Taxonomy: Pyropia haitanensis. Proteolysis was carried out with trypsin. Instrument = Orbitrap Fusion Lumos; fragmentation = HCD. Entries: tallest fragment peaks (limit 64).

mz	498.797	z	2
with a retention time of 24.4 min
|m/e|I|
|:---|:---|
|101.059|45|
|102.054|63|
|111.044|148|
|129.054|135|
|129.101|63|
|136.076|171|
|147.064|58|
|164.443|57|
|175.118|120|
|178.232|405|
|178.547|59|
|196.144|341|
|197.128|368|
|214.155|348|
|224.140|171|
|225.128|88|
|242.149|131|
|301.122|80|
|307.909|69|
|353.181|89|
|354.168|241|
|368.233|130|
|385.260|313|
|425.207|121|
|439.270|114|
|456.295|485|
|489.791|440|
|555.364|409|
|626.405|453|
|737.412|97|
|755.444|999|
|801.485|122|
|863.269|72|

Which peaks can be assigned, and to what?
* 102.054 = imm(E)
* 175.118 = y_1
* 214.155 = a_2
* 224.140 = b_2-H2O
* 225.128 = b_2-NH3
* 242.149 = b_2
* 353.181 = b_3-H2O
* 354.168 = b_3-NH3
* 368.233 = y_3-NH3
* 385.260 = y_3
* 425.207 = b_4-NH3
* 439.270 = y_4-NH3
* 456.295 = y_4
* 489.791 = p-H2O++
* 555.364 = y_5
* 626.405 = y_6
* 755.444 = y_7

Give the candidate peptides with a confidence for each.
- QIEAVAPLR (confidence 0.99)

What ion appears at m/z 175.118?
m/z 175.118 is due to y_1, that is, the last residue (R), charge 1+.